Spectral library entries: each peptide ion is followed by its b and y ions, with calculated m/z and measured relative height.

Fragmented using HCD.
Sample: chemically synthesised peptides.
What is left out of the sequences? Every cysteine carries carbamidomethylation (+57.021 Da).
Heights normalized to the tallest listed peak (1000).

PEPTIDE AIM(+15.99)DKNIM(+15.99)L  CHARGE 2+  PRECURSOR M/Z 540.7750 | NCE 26
132.102 | 101 = y1
185.128 | 339 = b2
279.137 | 366 = y2
332.164 | 138 = b3
392.221 | 44 = y3
401.710 | 77 = b7(2+)
447.191 | 29 = b4
448.714 | 217 = y7(2+)
475.228 | 349 = b8(2+)
505.256 | 119 = y8(2+)
575.286 | 30 = b5
634.359 | 56 = y5
689.329 | 112 = b6
749.386 | 347 = y6
802.413 | 456 = b7
896.422 | 1000 = y7
949.448 | 122 = b8

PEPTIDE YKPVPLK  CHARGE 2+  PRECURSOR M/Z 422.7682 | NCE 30
147.113 | 124 = y1
260.197 | 28 = y2
277.189 | 44 = y5(2+)
292.166 | 156 = b2
293.173 | 25 = b5(2+)
341.237 | 36 = y6(2+)
357.250 | 1000 = y3
456.318 | 37 = y4
488.287 | 12 = b4
553.371 | 793 = y5
681.466 | 27 = y6

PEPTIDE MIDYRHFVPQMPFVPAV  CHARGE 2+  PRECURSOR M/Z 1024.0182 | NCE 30
189.123 | 76 = y2
245.132 | 370 = b2
286.176 | 872 = y3
385.245 | 83 = y4
531.763 | 187 = b8(2+)
629.366 | 76 = y6
644.319 | 558 = b10(2+)
679.323 | 94 = b5
709.839 | 308 = b11(2+)
758.365 | 73 = b12(2+)
831.900 | 130 = b13(2+)
963.451 | 196 = b7
1062.519 | 1000 = b8
1287.630 | 177 = b10
1418.671 | 297 = b11
1662.792 | 108 = b13
1761.860 | 151 = b14

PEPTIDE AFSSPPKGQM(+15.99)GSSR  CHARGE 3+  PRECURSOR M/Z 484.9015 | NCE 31
175.119 | 11 = y1
219.113 | 164 = b2
262.151 | 4 = y2
277.124 | 3 = y5(2+)
306.145 | 31 = b3
349.183 | 7 = y3
406.204 | 34 = y4
433.711 | 29 = y8(2+)
450.732 | 18 = b9(2+)
482.237 | 213 = y9(2+)
530.764 | 1000 = y10(2+)
553.240 | 13 = y5
574.280 | 133 = y11(2+)
587.282 | 3 = b6
617.796 | 250 = y12(2+)
681.298 | 6 = y6
691.330 | 10 = y13(2+)
738.320 | 64 = y7
866.415 | 18 = y8
900.457 | 16 = b9
963.468 | 91 = y9
1060.520 | 14 = y10

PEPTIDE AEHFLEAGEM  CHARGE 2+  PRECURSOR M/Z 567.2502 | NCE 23
150.058 | 963 = y1
201.087 | 11 = b2
279.101 | 85 = y2
336.122 | 108 = y3
338.146 | 50 = b3
364.174 | 6 = b6(2+)
399.693 | 15 = b7(2+)
407.159 | 116 = y4
428.203 | 98 = b8(2+)
485.214 | 89 = b4
492.725 | 407 = b9(2+)
536.202 | 51 = y5
598.298 | 167 = b5
649.286 | 10 = y6
727.341 | 358 = b6
796.355 | 9 = y7
798.378 | 380 = b7
855.400 | 403 = b8
933.413 | 10 = y8
984.442 | 1000 = b9

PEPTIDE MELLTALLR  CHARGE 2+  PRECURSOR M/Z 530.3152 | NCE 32
175.119 | 92 = y1
261.090 | 1000 = b2
287.190 | 7 = y5(2+)
288.203 | 42 = y2
343.732 | 7 = y6(2+)
374.174 | 342 = b3
401.287 | 74 = y3
472.324 | 207 = y4
487.258 | 17 = b4
573.372 | 875 = y5
588.306 | 4 = b5
659.343 | 4 = b6
686.456 | 689 = y6
772.427 | 2 = b7
799.540 | 884 = y7
928.583 | 252 = y8

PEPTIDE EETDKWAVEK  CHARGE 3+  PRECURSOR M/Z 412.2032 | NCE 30
147.113 | 772 = y1
188.116 | 32 = y3(2+)
223.634 | 24 = y4(2+)
259.092 | 81 = b2
276.155 | 703 = y2
375.224 | 754 = y3
380.721 | 327 = y6(2+)
438.235 | 331 = y7(2+)
446.261 | 1000 = y4
488.759 | 581 = y8(2+)
553.280 | 62 = y9(2+)
632.340 | 678 = y5
760.435 | 172 = y6
875.462 | 55 = y7

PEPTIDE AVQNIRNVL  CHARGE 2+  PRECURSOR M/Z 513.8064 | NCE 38
132.102 | 180 = y1
171.113 | 268 = b2
231.170 | 29 = y2
299.171 | 75 = b3
413.214 | 29 = b4
501.314 | 244 = y4
614.398 | 208 = y5
682.399 | 72 = b6
728.441 | 729 = y6
796.442 | 227 = b7
856.500 | 1000 = y7
895.511 | 26 = b8
955.568 | 36 = y8

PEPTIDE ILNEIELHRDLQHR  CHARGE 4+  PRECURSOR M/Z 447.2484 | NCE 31
175.119 | 227 = y1
227.175 | 113 = b2
358.869 | 35 = y8(3+)
401.883 | 33 = y9(3+)
412.728 | 121 = y6(2+)
439.578 | 48 = y10(3+)
440.236 | 38 = y3
470.261 | 34 = b4
481.257 | 233 = y7(2+)
520.606 | 64 = y12(3+)
537.799 | 334 = y8(2+)
553.320 | 118 = y4
558.301 | 73 = y13(3+)
602.321 | 991 = y9(2+)
658.863 | 1000 = y10(2+)
668.347 | 55 = y5
723.384 | 546 = y11(2+)
780.406 | 489 = y12(2+)

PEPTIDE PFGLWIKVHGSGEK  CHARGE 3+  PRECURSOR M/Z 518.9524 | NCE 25
147.113 | 158 = y1
245.128 | 213 = b2
302.150 | 94 = b3
307.648 | 64 = y6(2+)
357.182 | 55 = y7(2+)
415.234 | 71 = b4
421.230 | 50 = y8(2+)
471.284 | 48 = b8(2+)
477.230 | 94 = y5
477.772 | 46 = y9(2+)
539.813 | 43 = b9(2+)
570.812 | 280 = y10(2+)
601.313 | 99 = b5
611.840 | 161 = b11(2+)
614.289 | 178 = y6
627.354 | 76 = y11(2+)
655.864 | 1000 = y12(2+)
704.872 | 145 = b13(2+)
713.358 | 143 = y7
714.397 | 111 = b6
729.399 | 772 = y13(2+)
841.453 | 95 = y8
842.492 | 18 = b7
954.537 | 33 = y9
1140.616 | 16 = y10

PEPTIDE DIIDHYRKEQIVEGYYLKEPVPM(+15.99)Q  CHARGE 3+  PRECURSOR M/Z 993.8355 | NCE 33
147.076 | 390 = y1
229.118 | 159 = b2
294.112 | 213 = y2
391.165 | 1000 = y3
594.288 | 77 = b5
649.828 | 130 = b10(2+)
706.370 | 149 = b11(2+)
755.904 | 106 = b12(2+)
820.426 | 101 = b13(2+)
844.423 | 70 = y7
930.468 | 156 = b15(2+)
1012.000 | 166 = b16(2+)
1068.542 | 109 = b17(2+)
1197.110 | 162 = b19(2+)
1295.171 | 85 = b21(2+)